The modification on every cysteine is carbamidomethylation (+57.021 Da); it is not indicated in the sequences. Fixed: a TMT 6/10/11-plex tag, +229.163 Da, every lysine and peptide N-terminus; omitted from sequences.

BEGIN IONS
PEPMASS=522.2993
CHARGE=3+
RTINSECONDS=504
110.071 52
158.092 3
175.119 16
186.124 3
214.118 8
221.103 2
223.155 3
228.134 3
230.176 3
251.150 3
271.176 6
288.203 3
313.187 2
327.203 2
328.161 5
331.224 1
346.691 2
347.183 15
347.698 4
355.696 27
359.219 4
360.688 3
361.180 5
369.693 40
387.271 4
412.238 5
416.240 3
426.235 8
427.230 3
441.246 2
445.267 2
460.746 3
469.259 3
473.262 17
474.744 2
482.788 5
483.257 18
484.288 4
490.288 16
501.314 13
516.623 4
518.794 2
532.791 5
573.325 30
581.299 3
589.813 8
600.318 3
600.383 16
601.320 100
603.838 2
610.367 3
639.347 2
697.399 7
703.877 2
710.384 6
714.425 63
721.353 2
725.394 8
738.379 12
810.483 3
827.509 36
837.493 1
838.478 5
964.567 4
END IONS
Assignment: EGGQHLNVNVLR
Probability correct: 99%
Other candidates: none found
Modifications: only the fixed ones; Formula: C64[13C]4H114N21[15N]O20; Theoretical neutral mass: 1563.8684 Da; Bond coverage: 11 of 11; Source protein: Autonomous glycyl radical cofactor (grcA, P68067); Species: Escherichia coli; Neutral mass: 1563.876 Da; Stretches of unproven order: none
Fragment annotation:
ion	m/z
y(1)	175.12
y(2)	288.20
y(3)	387.27
y(4)	501.31
y(5)	600.38
y(6)	714.43
y(7)	827.51
y(8)	964.57
y(8)²⁺	482.79
y(11)²⁺	603.84
b(1)	359.22
b(2)	416.24
b(3)	473.26
b(4)	601.32
b(5)	738.38
b(5)²⁺	369.69
b(6)²⁺	426.24
b(7)²⁺	483.26
b(8)²⁺	532.79
b(9)²⁺	589.81
b(10)²⁺	639.35
y(1)-NH3	158.09
y(2)-NH3	271.18
y(4)-NH3	484.29
y(6)-NH3	697.40
y(7)-NH3	810.48
b(5)-NH3	721.35
b(5)-H2O²⁺	360.69
b(5)-NH3²⁺	361.18
b(7)-NH3²⁺	474.74
b(9)-NH3²⁺	581.30
a(1)	331.22
a(3)	445.27
a(4)	573.33
a(5)	710.38
precursor-NH3³⁺	516.62
NV-CO internal	186.12
NV internal	214.12
HL-CO internal	223.16
LN internal	228.13
HL internal	251.15
VNV internal	313.19
LNV internal	327.20
NVN internal	328.16
NVNV internal	427.23
LNVN internal	441.25
immonium H	110.07

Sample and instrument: Sample from Escherichia coli. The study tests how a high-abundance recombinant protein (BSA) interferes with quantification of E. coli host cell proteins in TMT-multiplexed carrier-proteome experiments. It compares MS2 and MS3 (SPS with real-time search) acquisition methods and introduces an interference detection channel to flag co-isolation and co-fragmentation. The sample: strain: DH5-alpha; material: cell lysate digest; medium: LB broth. The sample was digested using trypsin. Fragmentation: HCD; instrument: Orbitrap Fusion.